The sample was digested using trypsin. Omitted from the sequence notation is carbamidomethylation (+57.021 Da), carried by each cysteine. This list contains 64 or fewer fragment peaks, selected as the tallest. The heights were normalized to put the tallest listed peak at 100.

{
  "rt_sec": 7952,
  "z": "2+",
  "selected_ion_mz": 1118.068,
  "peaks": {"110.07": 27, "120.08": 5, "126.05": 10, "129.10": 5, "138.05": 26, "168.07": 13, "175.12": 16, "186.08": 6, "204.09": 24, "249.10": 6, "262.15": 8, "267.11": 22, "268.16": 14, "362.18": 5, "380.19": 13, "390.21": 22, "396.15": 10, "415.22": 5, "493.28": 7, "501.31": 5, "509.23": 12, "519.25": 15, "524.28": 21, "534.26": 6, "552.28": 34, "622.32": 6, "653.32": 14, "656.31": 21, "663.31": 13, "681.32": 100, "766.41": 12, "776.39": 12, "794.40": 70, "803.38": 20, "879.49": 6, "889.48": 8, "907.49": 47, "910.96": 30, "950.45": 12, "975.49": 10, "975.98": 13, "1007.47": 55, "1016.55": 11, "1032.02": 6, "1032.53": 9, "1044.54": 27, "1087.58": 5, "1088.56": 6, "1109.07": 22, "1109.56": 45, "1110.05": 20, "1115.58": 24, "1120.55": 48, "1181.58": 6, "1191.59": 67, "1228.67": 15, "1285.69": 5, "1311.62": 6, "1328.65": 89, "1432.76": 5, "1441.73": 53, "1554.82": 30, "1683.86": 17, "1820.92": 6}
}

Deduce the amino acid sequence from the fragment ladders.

Neutral precursor mass: 2234.121 Da, from m/z 1118.068 at charge 2+.

y ions, from the C-terminus, starting at water plus a proton (19.018):
y1 175.12: +156.10 = R
y2 262.15: +87.03 = S
y3 390.21: +128.06 = Q
y4 519.25: +129.04 = E
y5 656.31: +137.06 = H
y6 803.38: +147.07 = F
y7 950.45: +147.07 = F
y8 1007.47: +57.02 = G
y9 1120.55: +113.08 = L/I
y10 1191.59: +71.04 = A
y11 1328.65: +137.06 = H
y12 1441.73: +113.08 = L/I
y13 1554.82: +113.09 = L/I
y14 1683.86: +129.04 = E
y15 1820.92: +137.06 = H
Subtracting the last y ion from MH+: 414.21 = residues not identified by this step

b ladder, starting at 1.007 for a proton, read from the N-terminus:
b? 415.22: +414.21 = residues not identified by this step
b? 552.28: +137.06 = H
b? 681.32: +129.04 = E
b? 794.40: +113.08 = L/I
b? 907.49: +113.09 = L/I
b? 1044.54: +137.05 = H
b? 1115.58: +71.04 = A
b? 1228.67: +113.09 = L/I
b? 1285.69: +57.02 = G
b? 1432.76: +147.07 = F

Combined: {414.21}HELLHALGFFHEQSR. These steps give only the mass of each gap. I and L are not distinguished.

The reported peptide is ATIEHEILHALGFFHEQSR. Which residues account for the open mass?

414.21: ATIE, 414.211 by calculation
The peptide's calculated mass is 2234.123 Da.

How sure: 99%
Explained peaks: [(175.12, "y1"), (262.15, "y2"), (390.21, "y3"), (519.25, "y4"), (656.31, "y5"), (803.38, "y6"), (950.45, "y7"), (1007.47, "y8"), (1120.55, "y9"), (1191.59, "y10"), (1328.65, "y11"), (1441.73, "y12"), (1554.82, "y13"), (1683.86, "y14"), (1820.92, "y15"), (910.96, "y15²⁺"), (975.49, "y16²⁺"), (1032.02, "y17²⁺"), (415.22, "b4"), (552.28, "b5"), (681.32, "b6"), (794.40, "b7"), (907.49, "b8"), (1044.54, "b9"), (1115.58, "b10"), (1228.67, "b11"), (1285.69, "b12"), (1432.76, "b13"), (1311.62, "y11-NH3"), (268.16, "b3-H2O"), (534.26, "b5-H2O"), (663.31, "b6-H2O"), (776.39, "b7-H2O"), (889.48, "b8-H2O"), (524.28, "a5"), (653.32, "a6"), (766.41, "a7"), (879.49, "a8"), (1016.55, "a9"), (1109.07, "precursor-H2O²⁺"), (1109.56, "precursor-NH3²⁺"), (249.10, "EH-H2O internal"), (267.11, "EH internal"), (362.18, "IEH-H2O internal"), (380.19, "IEH internal"), (396.15, "EHE internal"), (493.28, "HEIL internal"), (509.23, "IEHE internal"), (110.07, "imm H"), (120.08, "imm F"), (975.98, "y16²⁺ M+1"), (1032.53, "y17²⁺ M+1")]